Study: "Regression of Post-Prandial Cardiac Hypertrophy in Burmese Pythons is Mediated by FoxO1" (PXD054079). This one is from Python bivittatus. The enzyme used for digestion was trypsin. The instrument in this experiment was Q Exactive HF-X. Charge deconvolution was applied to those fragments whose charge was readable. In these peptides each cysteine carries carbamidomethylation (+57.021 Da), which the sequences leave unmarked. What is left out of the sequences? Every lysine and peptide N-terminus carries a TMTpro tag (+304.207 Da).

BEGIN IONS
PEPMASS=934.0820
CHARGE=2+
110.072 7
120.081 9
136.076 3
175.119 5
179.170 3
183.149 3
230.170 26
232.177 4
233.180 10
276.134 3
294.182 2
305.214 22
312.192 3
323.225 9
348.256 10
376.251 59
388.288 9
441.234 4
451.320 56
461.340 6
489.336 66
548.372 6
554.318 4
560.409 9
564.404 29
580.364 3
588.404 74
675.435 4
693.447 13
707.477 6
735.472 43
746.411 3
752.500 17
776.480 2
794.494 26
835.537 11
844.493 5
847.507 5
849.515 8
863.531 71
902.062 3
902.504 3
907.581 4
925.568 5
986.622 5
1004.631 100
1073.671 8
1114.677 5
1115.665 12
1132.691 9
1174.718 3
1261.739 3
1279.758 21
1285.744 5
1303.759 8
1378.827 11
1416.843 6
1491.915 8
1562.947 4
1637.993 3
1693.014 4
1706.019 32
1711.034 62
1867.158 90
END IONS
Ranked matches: {"ALVFQPLTELK": "99%"}
Modified residues: only the fixed ones | Calculated monoisotopic mass: 1866.1476 Da | Precursor error: +1.0 ppm | Matched intensity: 78% | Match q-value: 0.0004 | Precursor neutral mass: 1866.149 Da | Residues the ladder does not order: none
Peak identities: imm F at 120.081; internal FQ at 276.134; internal PLT-H2O at 294.182; cleaved tag at 305.214; internal PLT at 312.192; a1 at 348.256; b1 at 376.251; internal PLTE at 441.234; y1 at 451.320; a2 at 461.340; b2 at 489.336; internal PLTEL at 554.318; a3 at 560.409; y2 at 564.404; b3 at 588.404; y3-H2O at 675.435; y3 at 693.447; a4 at 707.477; b4 at 735.472; y4-H2O at 776.480; y4 at 794.494; a5 at 835.537; b5 at 863.531; y5 at 907.581; precursor-NH3++ at 925.568; y6-H2O at 986.622; y6 at 1004.631; b7 at 1073.671; y7-H2O at 1114.677; y7-NH3 at 1115.665; y7 at 1132.691; b8 at 1174.718; y8-H2O at 1261.739; y8 at 1279.758; b9-H2O at 1285.744; b9 at 1303.759; y9 at 1378.827; b10 at 1416.843; y10 at 1491.915; precursor at 1867.158